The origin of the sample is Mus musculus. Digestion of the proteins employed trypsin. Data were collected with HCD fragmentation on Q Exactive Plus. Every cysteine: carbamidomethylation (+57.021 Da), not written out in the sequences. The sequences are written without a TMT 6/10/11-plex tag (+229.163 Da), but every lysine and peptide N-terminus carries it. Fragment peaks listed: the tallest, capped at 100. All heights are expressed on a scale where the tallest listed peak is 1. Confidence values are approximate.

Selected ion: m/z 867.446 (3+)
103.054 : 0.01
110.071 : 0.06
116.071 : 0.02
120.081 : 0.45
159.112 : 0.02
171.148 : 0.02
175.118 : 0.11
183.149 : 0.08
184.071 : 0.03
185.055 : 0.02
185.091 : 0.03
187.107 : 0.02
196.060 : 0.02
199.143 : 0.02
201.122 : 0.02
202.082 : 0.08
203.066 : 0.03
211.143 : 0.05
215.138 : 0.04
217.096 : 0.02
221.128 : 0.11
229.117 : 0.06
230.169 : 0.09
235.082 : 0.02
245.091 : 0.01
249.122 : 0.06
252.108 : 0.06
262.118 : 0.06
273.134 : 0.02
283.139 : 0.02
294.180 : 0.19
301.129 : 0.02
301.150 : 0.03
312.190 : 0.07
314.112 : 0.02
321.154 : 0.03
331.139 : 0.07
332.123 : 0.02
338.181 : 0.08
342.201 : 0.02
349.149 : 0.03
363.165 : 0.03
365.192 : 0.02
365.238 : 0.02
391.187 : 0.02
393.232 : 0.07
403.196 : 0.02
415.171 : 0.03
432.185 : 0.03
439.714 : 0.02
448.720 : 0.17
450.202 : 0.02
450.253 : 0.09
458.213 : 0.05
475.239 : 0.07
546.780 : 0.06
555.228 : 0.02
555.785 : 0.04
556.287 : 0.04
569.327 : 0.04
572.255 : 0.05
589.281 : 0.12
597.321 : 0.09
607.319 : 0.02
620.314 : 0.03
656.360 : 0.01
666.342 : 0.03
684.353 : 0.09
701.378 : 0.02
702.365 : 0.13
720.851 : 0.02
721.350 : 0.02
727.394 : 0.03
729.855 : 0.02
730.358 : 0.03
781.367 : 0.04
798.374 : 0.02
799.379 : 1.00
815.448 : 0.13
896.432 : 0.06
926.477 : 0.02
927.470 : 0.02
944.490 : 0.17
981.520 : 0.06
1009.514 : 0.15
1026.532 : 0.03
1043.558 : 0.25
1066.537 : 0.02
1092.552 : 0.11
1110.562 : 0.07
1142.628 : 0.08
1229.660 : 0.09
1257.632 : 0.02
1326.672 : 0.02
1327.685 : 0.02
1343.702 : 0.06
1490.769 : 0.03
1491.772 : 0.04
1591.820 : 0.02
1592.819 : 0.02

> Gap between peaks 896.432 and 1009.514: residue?
Spacing 113.082 -> leucine or isoleucine (L/I), residue mass 113.084.

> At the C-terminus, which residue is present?
The residue is arginine (R).

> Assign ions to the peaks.
Imm-H = 110.071, Imm-F = 120.081, int. SV-CO = 159.112, int. VV-CO = 171.148, y1 = 175.118, int. PL-CO = 183.149, int. NS-H2O = 184.071, int. SD-H2O = 185.055, int. SV = 187.107, int. VV = 199.143, int. VE-CO = 201.122, int. NS = 202.082, int. SD = 203.066, int. PL = 211.143, int. LT = 215.138, int. TF-CO = 221.128, int. VE = 229.117, whole tag = 230.169, int. TF = 249.122, int. NH = 252.108, int. FN = 262.118, int. HY-CO = 273.134, int. NSV-H2O = 283.139, int. PLT-H2O = 294.180, int. HY = 301.129, int. NSV = 301.150, int. PLT = 312.190, y2-NH3 = 321.154, int. FNS-H2O = 331.139, y2 = 338.181, int. VEL = 342.201, int. FNS = 349.149, int. TFN = 363.165, int. INH = 365.192, a1 = 365.238, b1 = 393.232, int. NHY = 415.171, b2 = 450.253, y3-NH3 = 458.213, y3 = 475.239, a3 = 569.327, y4-NH3 = 572.255, y4 = 589.281, b3 = 597.321, a4 = 656.360, b4-H2O = 666.342, b4 = 684.353, y5 = 702.365, b5-H2O = 781.367, b5 = 799.379, y6 = 815.448, b6 = 896.432, y7-H2O = 926.477, y7-NH3 = 927.470, y7 = 944.490, a7 = 981.520, b7 = 1009.514, y8-NH3 = 1026.532, y8 = 1043.558, b8-H2O = 1092.552, b8 = 1110.562, y9 = 1142.628, y10 = 1229.660, b9 = 1257.632, y11-NH3 = 1326.672, y11-NH3 isotope = 1327.685, y11 = 1343.702, y12 = 1490.769, y12 isotope = 1491.772, y13 = 1591.820, y13 isotope = 1592.819

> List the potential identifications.
1. YGFSDPLTFNSVVELINHYR	99%